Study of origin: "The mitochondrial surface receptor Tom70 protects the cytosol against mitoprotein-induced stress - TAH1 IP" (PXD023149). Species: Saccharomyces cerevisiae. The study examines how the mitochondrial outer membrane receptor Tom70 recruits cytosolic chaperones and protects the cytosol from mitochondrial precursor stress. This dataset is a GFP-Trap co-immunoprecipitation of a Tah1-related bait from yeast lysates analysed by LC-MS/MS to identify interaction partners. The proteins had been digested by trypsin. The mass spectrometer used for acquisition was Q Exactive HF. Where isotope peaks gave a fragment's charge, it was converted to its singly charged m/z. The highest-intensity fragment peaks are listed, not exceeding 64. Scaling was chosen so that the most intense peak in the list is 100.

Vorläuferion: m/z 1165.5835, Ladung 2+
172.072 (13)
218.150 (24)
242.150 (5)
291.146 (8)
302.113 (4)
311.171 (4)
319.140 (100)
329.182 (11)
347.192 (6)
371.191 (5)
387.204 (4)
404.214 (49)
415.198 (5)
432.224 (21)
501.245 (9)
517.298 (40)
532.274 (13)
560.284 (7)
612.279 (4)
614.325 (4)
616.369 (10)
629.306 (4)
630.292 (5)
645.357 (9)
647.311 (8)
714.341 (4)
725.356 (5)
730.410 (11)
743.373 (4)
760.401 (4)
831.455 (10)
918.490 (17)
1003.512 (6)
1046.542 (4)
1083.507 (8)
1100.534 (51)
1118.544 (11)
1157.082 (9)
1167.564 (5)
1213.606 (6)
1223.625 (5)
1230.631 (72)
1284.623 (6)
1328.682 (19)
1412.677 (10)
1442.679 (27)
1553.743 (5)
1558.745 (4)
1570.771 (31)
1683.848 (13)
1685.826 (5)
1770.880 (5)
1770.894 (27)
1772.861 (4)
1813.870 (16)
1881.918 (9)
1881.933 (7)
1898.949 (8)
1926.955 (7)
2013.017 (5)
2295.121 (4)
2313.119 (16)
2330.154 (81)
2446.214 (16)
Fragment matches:
- y2, 218.15
- y3, 347.19
- y4, 404.21
- y5, 517.30
- y6, 616.37
- y7, 730.41
- y8, 831.46
- y9, 918.49
- y10, 1046.54
- y12, 1230.63
- y14, 1442.68
- y15, 1570.77
- y16, 1683.85
- y17, 1770.88
- y18, 1898.95
- b2, 172.07
- b3, 319.14
- b4, 432.22
- b5, 560.28
- b6, 647.31
- b7, 760.40
- b9, 1003.51
- b10, 1100.53
- b12, 1284.62
- b13, 1412.68
- b17, 1813.87
- b18, 1926.96
- y3-H2O, 329.18
- y12-NH3, 1213.61
- y15-NH3, 1553.74
- y18-NH3, 1881.92
- b3-NH3, 302.11
- b4-NH3, 415.20
- b6-H2O, 629.31
- b6-NH3, 630.29
- b7-NH3, 743.37
- b10-NH3, 1083.51
- a3, 291.15
- precursor-NH3²⁺, 1157.08
- precursor, 2330.15
- int. IQ, 242.15
- int. LGEA, 371.19
Shortlist:
- NGFIQSLKDD(-h2o)PSQSTNVLGEAK (highly likely, 85%)
Modifications: dehydration on D10; Calculated monoisotopic mass: 2329.1550 Da; Precursor error: -1.1 ppm; Bonds covered: 18 of 21; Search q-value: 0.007; From protein: Immunoglobulin G-binding protein A (spa, P38507); Position in protein: 123-144; Measured neutral mass: 2329.152 Da; Residues whose order the peaks leave open: N1-G2, P11-S12, A21-K22